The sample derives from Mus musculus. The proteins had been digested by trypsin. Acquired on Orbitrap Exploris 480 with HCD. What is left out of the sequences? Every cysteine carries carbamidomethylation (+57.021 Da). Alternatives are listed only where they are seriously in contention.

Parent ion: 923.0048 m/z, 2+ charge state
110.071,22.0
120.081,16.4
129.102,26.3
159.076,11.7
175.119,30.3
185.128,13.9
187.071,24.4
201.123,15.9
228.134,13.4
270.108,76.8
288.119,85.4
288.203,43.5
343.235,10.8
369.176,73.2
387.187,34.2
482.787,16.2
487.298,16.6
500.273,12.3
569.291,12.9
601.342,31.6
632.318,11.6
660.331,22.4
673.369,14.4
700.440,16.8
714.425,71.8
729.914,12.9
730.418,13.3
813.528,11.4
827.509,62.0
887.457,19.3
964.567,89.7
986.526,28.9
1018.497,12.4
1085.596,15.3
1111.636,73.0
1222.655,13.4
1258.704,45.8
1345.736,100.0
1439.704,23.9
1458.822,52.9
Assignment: DATVLSFFHILNGAALR - 99%
Intensity explained: 85% | Cleavages seen: 13 of 16 | Protein's organism: Mus musculus | Measured neutral mass: 1843.995 Da | Order not fixed by the main ion series: D1-A2, G13-A15
Annotated peaks:
  1345.736 y12
  964.567 y9
  288.119 b3
  270.108 b3-H2O
  369.176 b4-H2O
  1111.636 y10
  714.425 y7
  827.509 y8
  1458.822 y13
  1258.704 y11
  288.203 y2
  387.187 b4
  601.342 y6
  175.119 y1
  187.071 b2
  110.071 immonium H
  487.298 y5
  120.081 immonium F
  482.787 y9++
  201.123 internal-TV
  673.369 y12++
  185.128 internal-AL
  228.134 internal-LN
  730.418 y13++ isotope
  569.291 b6-H2O
  729.914 y13++
  1018.497 b9
  500.273 b5
  159.076 a2
Apparently also in the isolation window: KLTPFIIQENLNLALNSASAIGCHVVNIGAEDLR [z=4] - b3 343.235, y6 660.331, b6 700.440, b7 813.528, y8 887.457, y9 986.526, y10 1085.596, y11 1222.655, y13 1439.704